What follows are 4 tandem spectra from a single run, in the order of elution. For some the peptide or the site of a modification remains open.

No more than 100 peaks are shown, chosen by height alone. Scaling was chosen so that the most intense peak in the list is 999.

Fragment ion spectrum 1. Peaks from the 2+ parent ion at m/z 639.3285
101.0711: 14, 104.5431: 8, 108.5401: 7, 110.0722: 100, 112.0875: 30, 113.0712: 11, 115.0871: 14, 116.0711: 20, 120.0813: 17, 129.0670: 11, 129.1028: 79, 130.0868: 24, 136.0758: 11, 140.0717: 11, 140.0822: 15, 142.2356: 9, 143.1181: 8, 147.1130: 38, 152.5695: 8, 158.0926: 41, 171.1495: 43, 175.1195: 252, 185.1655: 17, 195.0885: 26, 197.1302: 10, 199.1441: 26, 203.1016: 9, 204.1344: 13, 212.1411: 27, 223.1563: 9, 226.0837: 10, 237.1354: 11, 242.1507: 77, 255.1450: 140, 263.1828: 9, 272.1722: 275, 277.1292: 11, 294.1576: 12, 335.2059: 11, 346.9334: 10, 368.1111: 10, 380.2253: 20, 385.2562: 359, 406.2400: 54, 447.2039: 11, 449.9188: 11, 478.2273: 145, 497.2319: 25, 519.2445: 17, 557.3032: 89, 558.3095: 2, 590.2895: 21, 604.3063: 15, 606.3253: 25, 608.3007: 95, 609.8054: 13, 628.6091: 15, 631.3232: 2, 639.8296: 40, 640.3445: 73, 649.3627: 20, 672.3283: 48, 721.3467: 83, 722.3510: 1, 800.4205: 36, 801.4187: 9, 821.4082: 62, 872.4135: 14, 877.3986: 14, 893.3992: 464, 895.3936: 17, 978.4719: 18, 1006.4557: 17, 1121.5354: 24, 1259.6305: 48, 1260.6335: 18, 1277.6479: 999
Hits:
* AGLVDKDGDIPR + a sodium ion in place of a proton (+21.982 Da) (site open)	90%
Interpreted peaks: 1277.6479 precursor, 893.3992 b9, 385.2562 y3, 272.1722 y2, 175.1195 y1, 478.2273 b5, 255.1450 y2-NH3, 557.3032 y5, 721.3467 b7, 242.1507 b3, 672.3283 y6, 158.0926 y1-NH3, 800.4205 y7, 112.0875 Imm-R-NH3, 606.3253 b6, 101.0711 a2, 129.0670 b2, 447.2039 b9^2, 801.4187 y7 M+1, 558.3095 y5 M+1, 722.3510 b7 M+1

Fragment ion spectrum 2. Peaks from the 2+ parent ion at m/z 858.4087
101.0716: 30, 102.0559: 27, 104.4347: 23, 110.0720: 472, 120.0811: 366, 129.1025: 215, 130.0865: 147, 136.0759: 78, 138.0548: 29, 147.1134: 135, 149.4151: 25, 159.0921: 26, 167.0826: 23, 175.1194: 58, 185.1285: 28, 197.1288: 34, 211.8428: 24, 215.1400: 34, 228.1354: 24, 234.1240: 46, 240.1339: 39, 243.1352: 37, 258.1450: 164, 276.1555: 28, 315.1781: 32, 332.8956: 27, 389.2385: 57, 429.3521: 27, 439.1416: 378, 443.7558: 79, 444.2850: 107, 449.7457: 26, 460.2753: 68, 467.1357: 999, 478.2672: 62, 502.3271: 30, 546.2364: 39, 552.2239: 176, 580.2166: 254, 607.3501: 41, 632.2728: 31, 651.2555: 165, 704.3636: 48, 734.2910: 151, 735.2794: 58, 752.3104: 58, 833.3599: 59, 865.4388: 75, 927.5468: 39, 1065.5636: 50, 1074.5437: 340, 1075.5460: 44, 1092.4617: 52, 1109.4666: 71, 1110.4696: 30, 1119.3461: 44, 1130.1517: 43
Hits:
* C[Pyro-carbamidomethyl]GEHIATVGNSFALEK	70%
* something else	30%
Interpreted peaks: 467.1357 b4, 110.0720 Imm-H, 439.1416 a4, 120.0811 Imm-F, 580.2166 b5, 129.1025 y1-H2O, 552.2239 a5, 651.2555 b6, 258.1450 y2-H2O, 734.2910 b7-H2O, 130.0865 y1-NH3, 147.1134 y1, 865.4388 y8, 1109.4666 b11, 460.2753 y4, 833.3599 b8-H2O, 752.3104 b7, 389.2385 y3, 1092.4617 b11-NH3, 1065.5636 y10, 607.3501 y5, 546.2364 b11-H2O^2, 243.1352 internal-LE, 215.1400 internal-LE-CO, 1110.4696 b11 M+1, 185.1285 internal-IA, 276.1555 y2, 102.0559 Imm-E

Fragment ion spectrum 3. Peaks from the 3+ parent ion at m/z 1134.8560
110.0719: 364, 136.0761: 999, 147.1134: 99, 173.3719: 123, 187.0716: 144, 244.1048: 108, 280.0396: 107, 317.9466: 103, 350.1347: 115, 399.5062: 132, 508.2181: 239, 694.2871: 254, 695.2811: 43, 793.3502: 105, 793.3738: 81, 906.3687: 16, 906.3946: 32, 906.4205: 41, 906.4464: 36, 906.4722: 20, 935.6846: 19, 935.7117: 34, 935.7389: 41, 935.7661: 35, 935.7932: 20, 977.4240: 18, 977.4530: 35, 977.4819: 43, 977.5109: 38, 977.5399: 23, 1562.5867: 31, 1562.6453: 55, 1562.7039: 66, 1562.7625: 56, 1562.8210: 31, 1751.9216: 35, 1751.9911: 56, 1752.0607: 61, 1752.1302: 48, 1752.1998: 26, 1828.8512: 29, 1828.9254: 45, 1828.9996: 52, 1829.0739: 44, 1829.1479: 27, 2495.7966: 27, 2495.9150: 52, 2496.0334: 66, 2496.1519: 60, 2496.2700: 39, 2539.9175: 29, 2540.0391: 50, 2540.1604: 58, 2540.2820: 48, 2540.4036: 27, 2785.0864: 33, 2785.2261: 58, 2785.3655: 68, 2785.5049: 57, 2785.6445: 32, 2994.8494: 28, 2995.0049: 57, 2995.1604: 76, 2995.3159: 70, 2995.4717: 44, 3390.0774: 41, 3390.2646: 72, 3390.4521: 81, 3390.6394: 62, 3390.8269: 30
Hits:
* IDGSYYDAVDGVSFDVHPNEMLAIVGESGC[Carbamidomethyl]GK isolated at M+1	55%
* IDGSYYDAVDGVSFDVHPN[Deamidated]EMLAIVGESGC[Carbamidomethyl]GK	5%
* something else	40%
Either deamidation, or the instrument picked a heavier isotope.
Interpreted peaks (best match): 136.0761 Imm-Y, 110.0719 Imm-H, 694.2871 y7, 508.2181 y5, 187.0716 internal-DA, 350.1347 internal-YDA, 793.3502 y8, 147.1134 y1, 977.4819 y10, 906.4464 y9

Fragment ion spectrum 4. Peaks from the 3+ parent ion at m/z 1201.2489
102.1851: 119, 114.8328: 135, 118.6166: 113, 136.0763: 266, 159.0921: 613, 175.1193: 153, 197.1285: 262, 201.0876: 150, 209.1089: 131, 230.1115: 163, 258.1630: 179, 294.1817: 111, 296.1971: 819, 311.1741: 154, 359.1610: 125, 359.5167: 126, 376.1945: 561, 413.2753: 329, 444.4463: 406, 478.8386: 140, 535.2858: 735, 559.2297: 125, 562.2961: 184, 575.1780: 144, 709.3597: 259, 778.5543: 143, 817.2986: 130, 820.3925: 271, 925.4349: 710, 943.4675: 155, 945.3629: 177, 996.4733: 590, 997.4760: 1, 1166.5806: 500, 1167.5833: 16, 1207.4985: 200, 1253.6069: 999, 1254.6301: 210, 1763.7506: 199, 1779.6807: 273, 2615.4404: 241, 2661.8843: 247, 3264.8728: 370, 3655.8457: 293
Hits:
* ITVVPC[Carbamidomethyl]SDDIEQYVSAAEEAGISGIASEFSVSNR isolated at M+1	90%
Interpreted peaks: 1253.6069 y12, 296.1971 b3-H2O, 925.4349 y8, 996.4733 y9, 376.1945 y3, 1166.5806 y11, 413.2753 b4, 820.3925 y7-H2O, 136.0763 Imm-Y, 197.1285 b2-H2O, 709.3597 y6, 562.2961 y5, 230.1115 internal-SAA, 175.1193 y1, 201.0876 internal-AE, 575.1780 internal-PC[Carbamidomethyl]SDD, 359.1610 y3-NH3, 1167.5833 y11 M+1, 997.4760 y9 M+1

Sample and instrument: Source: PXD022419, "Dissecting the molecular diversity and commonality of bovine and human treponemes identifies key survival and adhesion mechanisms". Sample conditions: material: cell pellet. Cleavage enzyme: trypsin. Data acquired on Q Exactive.